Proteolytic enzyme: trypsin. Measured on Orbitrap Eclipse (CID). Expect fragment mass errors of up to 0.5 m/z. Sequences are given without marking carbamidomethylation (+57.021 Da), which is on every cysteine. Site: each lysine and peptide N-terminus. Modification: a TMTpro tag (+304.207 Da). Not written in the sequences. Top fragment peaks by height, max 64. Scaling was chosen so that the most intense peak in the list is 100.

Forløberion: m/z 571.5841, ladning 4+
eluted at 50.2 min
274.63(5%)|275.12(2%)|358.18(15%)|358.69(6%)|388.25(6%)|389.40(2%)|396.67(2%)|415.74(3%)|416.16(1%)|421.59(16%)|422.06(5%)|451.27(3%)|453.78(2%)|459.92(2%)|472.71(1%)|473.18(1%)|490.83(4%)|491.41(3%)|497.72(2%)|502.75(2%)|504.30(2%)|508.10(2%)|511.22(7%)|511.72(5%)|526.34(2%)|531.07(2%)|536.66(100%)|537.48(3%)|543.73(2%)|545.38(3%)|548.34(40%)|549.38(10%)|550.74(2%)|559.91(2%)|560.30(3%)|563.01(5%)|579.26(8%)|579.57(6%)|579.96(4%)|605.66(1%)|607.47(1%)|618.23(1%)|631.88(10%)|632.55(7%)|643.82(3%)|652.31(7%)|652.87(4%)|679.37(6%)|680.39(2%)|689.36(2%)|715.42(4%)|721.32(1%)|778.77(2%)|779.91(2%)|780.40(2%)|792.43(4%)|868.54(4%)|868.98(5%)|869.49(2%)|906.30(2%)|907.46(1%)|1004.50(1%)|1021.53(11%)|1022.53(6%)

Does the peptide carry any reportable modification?
Negative.

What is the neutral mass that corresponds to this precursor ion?
By the relation M = (m/z − 1.00728) × 4, M is 2282.307 Da.

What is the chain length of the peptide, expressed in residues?
It contains 13 residues.

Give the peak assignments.
451.27: y1, 548.34: y2, 631.88: y6^2, 421.59: y6^3, 689.36: y7^2, 679.37: b4, 792.43: b5, 453.78: b6^2, 1021.53: b7, 511.22: b7^2, 652.31: b10^2, 868.54: b11^2, 549.38: y2 M+1, 680.39: b4 M+1, 1022.53: b7 M+1

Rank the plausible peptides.
SASELNDPNAKPK
Confidence: very strong

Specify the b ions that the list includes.
b4, b5, b6, b7, b10 and b11.